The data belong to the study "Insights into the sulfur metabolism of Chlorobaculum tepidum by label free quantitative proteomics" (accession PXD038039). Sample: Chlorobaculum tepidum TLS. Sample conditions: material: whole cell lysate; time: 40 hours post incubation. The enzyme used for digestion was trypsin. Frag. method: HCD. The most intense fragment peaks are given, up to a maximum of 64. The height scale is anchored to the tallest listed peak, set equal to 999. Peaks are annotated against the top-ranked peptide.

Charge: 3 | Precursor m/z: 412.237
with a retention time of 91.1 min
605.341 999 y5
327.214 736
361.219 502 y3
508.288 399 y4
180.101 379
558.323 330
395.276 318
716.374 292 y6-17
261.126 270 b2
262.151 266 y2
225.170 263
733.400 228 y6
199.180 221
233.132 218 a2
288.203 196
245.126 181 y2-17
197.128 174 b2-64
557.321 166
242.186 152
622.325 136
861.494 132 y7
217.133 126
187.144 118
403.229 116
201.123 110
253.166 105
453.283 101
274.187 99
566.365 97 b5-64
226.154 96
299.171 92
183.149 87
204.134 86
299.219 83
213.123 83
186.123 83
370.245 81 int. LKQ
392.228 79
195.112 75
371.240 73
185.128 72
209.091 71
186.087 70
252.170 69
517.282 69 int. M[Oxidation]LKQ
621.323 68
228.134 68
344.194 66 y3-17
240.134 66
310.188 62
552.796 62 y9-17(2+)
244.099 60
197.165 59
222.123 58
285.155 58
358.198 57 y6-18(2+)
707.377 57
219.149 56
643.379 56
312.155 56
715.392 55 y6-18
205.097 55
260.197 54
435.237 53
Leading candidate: IM[Oxidation]LKQPFVSR
ID confidence: 0.99
Modifications: oxidation on M2
Molecular formula: C56H95N15O14S
Calculated monoisotopic mass: 1233.6904 Da
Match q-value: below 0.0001
From protein: 3-oxoacyl-(Acyl-carrier-protein) reductase, putative (CT1766, Q8KBM0)
Organism: Chlorobaculum tepidum